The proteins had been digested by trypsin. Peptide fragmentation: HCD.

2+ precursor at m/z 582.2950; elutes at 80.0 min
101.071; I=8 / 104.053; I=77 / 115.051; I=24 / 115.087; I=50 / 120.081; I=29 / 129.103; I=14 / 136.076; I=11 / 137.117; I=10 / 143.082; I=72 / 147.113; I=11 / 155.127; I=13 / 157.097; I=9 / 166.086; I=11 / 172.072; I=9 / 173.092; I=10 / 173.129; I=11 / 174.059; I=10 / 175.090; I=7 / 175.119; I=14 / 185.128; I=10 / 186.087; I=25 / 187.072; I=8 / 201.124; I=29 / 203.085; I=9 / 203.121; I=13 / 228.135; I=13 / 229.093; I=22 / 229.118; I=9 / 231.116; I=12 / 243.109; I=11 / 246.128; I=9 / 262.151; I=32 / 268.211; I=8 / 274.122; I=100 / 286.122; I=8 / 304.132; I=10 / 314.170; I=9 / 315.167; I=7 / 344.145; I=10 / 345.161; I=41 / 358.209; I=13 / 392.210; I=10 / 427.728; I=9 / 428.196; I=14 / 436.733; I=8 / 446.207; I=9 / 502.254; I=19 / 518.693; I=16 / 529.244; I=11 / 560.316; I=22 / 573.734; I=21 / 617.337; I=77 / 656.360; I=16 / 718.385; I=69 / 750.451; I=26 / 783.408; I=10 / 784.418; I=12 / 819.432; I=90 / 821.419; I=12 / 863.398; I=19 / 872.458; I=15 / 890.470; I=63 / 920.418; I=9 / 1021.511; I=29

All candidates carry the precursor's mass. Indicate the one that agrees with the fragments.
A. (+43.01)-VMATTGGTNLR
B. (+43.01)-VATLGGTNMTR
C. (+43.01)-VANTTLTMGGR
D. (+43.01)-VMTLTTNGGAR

A, that is, (+43.01)-VMATTGGTNLR. The b and y ion matches total 11 for A, 4 for B, 3 for C and 5 for D.

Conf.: 99%
Annotation: imm. M = 104.053; internal-GG = 115.051; a1 = 115.087; b1 = 143.082; internal-AT = 173.092; internal-MA-CO = 175.090; y1 = 175.119; internal-MA = 203.085; internal-NL = 228.135; a2 = 246.128; b2 = 274.122; internal-MAT-H2O = 286.122; internal-MAT = 304.132; b3 = 345.161; b4-H2O = 428.196; y9-H2O++ = 436.733; b4 = 446.207; y10-H2O++ = 502.254; b5-H2O = 529.244; y5 = 560.316; y6 = 617.337; y7 = 718.385; y8 = 819.432; y9-H2O = 872.458; y9 = 890.470; y10 = 1021.511